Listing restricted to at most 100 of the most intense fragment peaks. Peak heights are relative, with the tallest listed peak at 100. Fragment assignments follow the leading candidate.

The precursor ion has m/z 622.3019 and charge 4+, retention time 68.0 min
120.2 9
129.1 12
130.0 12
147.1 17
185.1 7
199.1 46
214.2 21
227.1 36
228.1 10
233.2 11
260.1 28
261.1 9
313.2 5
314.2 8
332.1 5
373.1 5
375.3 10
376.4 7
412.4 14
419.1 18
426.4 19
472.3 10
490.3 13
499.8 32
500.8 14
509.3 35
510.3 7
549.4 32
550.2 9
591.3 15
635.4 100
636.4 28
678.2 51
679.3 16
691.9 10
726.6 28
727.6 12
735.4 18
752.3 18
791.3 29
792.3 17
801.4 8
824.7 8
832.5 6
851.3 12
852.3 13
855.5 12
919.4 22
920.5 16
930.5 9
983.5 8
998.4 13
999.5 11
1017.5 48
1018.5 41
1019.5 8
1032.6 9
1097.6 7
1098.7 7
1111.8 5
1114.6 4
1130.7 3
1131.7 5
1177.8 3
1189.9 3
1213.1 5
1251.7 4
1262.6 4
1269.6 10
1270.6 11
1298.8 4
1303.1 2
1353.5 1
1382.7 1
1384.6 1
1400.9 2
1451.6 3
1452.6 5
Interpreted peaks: 120.2 (Imm-F), 129.1 (y1-H2O), 147.1 (y1), 199.1 (b2-NH3), 260.1 (y2), 313.2 (b3-H2O), 375.3 (y3), 426.4 (b7²⁺), 472.3 (y4-H2O), 490.3 (y4), 499.8 (b8²⁺), 509.3 (y9²⁺), 549.4 (b9²⁺), 591.3 (y5), 635.4 (b11²⁺), 678.2 (y6), 679.3 (y6 iso1), 691.9 (b12²⁺), 726.6 (b13-H2O²⁺), 735.4 (b13²⁺), 752.3 (b6), 791.3 (y7), 792.3 (y7 iso1), 851.3 (b7), 920.5 (y8), 998.4 (b8), 1017.5 (y9), 1097.6 (b9), 1269.6 (b11), 1382.7 (b12), 1451.6 (b13-H2O), 1452.6 (b13-NH3)
Putative IDs:
  SQDHFHVFVGDLSPEISTDDIK, 0.99
Molecular formula: C110H164N28O38
Cleavages seen: 15 of 21
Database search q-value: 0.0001

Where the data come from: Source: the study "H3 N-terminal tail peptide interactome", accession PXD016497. organism=Xenopus laevis. The sample: material: egg extract; extract: biotinylated H3.3 N-terminal tail peptide pull-down, streptavidin beads. Enzyme used for proteolysis: trypsin. Fragmentation by HCD; spectra measured on Orbitrap Fusion. Fragment tolerance: 0.5 m/z.